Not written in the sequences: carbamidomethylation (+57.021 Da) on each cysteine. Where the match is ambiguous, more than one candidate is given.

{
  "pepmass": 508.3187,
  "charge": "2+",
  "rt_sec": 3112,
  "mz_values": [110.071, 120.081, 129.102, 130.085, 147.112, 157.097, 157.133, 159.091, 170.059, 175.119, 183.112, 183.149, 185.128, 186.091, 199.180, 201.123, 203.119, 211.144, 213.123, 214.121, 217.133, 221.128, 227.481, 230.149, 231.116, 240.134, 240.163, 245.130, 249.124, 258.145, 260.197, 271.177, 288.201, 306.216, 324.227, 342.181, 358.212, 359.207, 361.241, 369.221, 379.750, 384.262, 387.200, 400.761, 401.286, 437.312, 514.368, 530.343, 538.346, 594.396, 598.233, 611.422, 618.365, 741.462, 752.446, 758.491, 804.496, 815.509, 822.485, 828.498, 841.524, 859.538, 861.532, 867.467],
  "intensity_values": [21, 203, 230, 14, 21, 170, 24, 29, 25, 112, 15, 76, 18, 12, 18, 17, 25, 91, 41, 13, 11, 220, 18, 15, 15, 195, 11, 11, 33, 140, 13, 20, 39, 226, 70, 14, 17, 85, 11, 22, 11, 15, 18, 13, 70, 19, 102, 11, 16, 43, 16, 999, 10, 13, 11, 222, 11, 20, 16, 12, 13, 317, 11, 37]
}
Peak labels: {"y1": 175.119, "y2": 288.201, "y3": 401.286, "y4": 514.368, "y5": 611.422, "y5++": 306.216, "y6": 758.491, "y6++": 379.750, "y7": 859.538, "b2": 157.097, "b3": 258.145, "b8": 841.524, "y2-NH3": 271.177, "y3-NH3": 384.262, "y5-NH3": 594.396, "y6-NH3": 741.462, "b3-H2O": 240.134, "b4-H2O": 387.200, "a2": 129.102, "a3": 230.149, "int(VT-H2O)": 183.112, "int(PL-CO)": 183.149, "int(VT)": 201.123, "int(PL)": 211.144, "int(FP-CO)": 217.133, "int(TF-CO)": 221.128, "int(FP)": 245.130, "int(TF)": 249.124, "int(PLI)": 324.227, "int(FPL)": 358.212, "int(PLII)": 437.312, "imm F": 120.081}
Best match: GVTFPLIIR (near certain)
PTMs: none
Elemental formula: C49H82N12O11
Precursor error: +0.2 ppm
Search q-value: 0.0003
Taxon: Bos taurus
Residues the ladder does not order: G1-V2

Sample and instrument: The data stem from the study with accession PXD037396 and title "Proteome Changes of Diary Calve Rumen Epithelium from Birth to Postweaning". Biological source: Bos taurus. The sample: strain: Holstein; material: rumen epithelium. Digestion protease: trypsin. Fragment spectra were generated by HCD and measured on Q Exactive HF.